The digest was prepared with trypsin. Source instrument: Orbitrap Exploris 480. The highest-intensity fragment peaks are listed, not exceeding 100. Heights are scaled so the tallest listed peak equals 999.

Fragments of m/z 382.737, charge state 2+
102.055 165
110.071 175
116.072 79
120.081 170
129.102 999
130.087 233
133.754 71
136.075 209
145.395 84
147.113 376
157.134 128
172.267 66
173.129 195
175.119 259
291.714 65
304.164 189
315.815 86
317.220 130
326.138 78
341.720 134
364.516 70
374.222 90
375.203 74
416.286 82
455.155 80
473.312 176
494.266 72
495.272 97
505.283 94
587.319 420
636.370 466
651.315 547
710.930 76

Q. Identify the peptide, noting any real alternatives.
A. KYGVGIK
Conf.: 99%
Alternatives: none in contention

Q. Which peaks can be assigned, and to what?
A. [(129.102, "y1-H2O"), (130.087, "y1-NH3"), (136.075, "imm(Y)"), (147.113, "y1"), (317.220, "y3"), (374.222, "precursor-NH3 2+"), (416.286, "y4"), (473.312, "y5"), (505.283, "b5"), (636.370, "y6")]

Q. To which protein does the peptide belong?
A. Isocitrate dehydrogenase [NADP], mitochondrial (IDP1, P21954), residues 82 to 88.